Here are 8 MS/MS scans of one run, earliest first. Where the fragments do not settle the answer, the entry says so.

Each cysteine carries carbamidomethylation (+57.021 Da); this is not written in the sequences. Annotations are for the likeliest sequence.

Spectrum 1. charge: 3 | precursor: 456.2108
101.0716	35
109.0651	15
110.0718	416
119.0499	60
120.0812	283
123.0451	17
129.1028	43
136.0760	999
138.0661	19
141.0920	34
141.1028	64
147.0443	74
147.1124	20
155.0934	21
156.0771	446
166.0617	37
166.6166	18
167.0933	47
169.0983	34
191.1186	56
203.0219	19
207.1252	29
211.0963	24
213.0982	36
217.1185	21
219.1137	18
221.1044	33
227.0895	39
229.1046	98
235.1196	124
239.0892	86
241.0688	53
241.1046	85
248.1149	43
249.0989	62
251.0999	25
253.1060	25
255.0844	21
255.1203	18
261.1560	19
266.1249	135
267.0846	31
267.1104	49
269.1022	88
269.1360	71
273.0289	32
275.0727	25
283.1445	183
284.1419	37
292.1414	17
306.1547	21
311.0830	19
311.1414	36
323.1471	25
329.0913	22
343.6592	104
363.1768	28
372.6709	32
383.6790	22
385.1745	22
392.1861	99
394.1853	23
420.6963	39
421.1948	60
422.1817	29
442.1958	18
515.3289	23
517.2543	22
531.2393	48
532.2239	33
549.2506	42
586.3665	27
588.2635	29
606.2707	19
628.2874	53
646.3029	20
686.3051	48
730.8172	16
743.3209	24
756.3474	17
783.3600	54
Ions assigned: no assignments
What it could be: unassigned

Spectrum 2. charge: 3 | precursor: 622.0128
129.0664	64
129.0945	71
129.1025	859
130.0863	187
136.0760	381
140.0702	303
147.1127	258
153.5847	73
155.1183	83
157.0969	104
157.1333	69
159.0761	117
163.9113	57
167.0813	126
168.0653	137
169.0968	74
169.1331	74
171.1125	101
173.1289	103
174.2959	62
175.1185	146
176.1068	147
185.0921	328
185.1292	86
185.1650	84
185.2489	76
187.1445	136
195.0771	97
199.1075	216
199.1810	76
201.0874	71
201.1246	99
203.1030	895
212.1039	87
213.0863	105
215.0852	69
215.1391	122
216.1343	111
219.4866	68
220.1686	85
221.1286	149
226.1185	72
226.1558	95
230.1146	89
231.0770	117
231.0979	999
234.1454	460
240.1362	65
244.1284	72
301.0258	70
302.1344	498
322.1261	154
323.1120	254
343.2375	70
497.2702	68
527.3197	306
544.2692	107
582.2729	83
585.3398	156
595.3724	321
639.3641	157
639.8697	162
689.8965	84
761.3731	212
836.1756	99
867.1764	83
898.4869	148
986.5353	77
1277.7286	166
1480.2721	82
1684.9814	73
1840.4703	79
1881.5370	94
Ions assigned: y1-H2O (129.1025); y1-NH3 (130.0863); y1 (147.1127); a2 (203.1030); b2-H2O (213.0863); y2-H2O (216.1343); b2 (231.0979); y2 (234.1454); b3 (302.1344); y5 (527.3197); y12++ (639.3641); y12++ isotope (639.8697); y13++ (689.8965); y12 (1277.7286)
What it could be: {"TEAALTPTPRPTTPPVSK": 0.90}

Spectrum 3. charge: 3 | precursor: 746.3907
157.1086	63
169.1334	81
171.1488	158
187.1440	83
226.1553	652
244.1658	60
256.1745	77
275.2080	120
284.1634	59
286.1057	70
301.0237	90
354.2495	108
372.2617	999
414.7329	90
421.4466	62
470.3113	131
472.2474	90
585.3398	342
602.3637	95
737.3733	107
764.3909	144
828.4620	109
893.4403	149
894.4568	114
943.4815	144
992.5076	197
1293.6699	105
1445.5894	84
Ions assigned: no assignments
What it could be: unknown

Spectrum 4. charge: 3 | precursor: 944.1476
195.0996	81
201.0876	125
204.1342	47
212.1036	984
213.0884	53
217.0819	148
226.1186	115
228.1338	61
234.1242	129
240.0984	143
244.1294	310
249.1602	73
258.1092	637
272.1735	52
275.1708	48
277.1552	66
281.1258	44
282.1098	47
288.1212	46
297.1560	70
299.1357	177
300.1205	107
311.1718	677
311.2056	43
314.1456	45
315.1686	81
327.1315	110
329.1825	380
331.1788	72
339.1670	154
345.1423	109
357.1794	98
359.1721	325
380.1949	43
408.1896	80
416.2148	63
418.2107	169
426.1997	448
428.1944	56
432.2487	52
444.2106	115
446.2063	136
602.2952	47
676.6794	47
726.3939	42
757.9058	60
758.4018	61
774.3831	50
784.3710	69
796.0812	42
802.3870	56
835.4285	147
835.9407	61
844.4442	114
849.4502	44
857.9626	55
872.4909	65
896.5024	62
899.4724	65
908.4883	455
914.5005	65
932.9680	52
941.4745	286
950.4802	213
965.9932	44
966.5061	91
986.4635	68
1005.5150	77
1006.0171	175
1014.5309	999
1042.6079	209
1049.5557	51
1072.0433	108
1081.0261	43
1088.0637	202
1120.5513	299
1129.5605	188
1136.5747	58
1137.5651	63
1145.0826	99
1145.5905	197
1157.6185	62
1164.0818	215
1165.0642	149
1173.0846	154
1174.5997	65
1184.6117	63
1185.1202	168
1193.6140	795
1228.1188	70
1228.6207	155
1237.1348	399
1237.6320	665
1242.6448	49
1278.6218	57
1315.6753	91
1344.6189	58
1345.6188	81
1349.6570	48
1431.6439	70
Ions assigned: no assignments
What it could be: no reliable match

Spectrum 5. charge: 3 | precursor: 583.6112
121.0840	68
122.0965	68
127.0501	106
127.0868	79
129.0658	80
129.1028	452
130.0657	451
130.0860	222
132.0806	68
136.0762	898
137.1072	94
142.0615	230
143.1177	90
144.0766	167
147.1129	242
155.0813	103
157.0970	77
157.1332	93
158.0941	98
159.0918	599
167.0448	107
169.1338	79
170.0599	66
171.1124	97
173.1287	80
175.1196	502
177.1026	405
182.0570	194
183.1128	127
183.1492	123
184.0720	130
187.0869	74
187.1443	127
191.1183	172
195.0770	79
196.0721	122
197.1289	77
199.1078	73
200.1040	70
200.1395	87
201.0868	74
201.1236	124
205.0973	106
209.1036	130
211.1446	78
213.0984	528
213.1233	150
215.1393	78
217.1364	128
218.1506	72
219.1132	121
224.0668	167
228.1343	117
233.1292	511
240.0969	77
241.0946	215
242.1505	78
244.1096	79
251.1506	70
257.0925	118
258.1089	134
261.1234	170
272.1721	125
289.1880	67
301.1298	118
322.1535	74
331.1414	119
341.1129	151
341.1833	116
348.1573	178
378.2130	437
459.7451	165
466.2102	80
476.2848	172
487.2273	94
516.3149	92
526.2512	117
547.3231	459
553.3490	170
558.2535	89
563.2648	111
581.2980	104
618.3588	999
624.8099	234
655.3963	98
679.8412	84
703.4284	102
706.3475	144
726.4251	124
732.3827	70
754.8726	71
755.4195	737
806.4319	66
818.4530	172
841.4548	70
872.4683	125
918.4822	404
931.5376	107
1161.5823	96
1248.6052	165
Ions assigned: no assignments
What it could be: no confident match

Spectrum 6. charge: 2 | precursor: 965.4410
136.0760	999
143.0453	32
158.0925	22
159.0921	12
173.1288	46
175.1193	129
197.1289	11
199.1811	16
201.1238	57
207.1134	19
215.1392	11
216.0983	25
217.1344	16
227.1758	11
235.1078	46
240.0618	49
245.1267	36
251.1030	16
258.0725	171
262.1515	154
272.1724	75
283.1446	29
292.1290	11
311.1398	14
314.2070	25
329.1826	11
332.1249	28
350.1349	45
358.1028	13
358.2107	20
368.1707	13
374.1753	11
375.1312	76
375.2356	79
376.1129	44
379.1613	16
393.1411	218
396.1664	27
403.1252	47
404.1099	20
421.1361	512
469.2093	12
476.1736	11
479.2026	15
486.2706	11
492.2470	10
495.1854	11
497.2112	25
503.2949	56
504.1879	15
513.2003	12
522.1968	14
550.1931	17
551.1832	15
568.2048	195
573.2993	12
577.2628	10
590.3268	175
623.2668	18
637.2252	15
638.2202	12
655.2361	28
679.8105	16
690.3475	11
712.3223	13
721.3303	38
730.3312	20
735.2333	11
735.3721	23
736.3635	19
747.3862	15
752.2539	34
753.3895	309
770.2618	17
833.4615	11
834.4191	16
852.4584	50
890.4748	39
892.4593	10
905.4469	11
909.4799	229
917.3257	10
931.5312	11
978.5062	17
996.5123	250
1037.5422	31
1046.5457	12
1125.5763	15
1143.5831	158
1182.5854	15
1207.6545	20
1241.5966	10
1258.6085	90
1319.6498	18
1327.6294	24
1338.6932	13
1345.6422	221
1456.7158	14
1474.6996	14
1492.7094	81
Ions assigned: no assignments
What it could be: no reliable match

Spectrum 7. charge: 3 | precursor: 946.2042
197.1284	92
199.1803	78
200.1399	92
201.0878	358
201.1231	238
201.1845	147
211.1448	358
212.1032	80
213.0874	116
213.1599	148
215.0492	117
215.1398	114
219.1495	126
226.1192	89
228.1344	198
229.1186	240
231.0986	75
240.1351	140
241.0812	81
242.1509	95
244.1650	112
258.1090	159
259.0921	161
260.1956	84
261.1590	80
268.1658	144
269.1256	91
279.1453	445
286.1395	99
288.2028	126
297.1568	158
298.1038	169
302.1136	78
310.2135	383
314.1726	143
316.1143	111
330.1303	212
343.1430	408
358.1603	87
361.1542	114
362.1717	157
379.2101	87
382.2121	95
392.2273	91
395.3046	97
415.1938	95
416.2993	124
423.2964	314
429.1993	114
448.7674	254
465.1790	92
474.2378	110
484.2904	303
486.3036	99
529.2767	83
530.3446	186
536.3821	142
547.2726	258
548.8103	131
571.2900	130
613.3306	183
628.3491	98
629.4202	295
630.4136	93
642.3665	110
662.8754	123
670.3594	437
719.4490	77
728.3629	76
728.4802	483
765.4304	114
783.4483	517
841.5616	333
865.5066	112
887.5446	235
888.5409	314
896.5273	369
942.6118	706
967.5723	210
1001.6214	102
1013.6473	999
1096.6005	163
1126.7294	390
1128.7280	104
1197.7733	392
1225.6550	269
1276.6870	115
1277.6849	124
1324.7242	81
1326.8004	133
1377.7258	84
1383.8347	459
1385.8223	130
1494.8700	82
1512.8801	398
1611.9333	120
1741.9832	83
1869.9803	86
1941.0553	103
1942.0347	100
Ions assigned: no assignments
What it could be: unknown

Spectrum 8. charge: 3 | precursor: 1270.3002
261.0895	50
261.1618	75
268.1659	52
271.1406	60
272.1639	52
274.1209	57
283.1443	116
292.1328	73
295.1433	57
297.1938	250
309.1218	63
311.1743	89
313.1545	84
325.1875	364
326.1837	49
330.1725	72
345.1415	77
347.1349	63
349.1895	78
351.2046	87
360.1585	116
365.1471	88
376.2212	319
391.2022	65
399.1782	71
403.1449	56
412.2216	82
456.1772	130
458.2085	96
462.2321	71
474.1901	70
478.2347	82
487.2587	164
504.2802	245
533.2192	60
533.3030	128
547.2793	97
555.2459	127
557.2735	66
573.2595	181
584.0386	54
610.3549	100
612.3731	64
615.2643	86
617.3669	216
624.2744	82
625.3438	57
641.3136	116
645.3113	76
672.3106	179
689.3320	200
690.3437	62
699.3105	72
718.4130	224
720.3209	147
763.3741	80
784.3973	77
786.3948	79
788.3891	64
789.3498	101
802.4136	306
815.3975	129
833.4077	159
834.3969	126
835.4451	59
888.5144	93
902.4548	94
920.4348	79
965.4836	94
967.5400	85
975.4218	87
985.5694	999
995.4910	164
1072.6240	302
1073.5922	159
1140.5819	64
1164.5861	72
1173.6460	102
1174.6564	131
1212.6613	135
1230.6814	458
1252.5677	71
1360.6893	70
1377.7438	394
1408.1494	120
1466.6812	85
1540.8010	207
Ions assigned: no assignments
What it could be: no reliable match

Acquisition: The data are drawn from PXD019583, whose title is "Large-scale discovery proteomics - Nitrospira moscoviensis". Source organism: Nitrospira moscoviensis. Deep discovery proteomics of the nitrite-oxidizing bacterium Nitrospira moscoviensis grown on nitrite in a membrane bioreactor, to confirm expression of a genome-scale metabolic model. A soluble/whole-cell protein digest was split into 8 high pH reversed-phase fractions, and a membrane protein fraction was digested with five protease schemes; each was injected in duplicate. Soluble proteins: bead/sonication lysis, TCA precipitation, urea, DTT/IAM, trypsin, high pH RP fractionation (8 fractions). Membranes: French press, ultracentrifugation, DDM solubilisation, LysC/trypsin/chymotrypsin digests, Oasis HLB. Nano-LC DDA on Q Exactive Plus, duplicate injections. Digested with trypsin.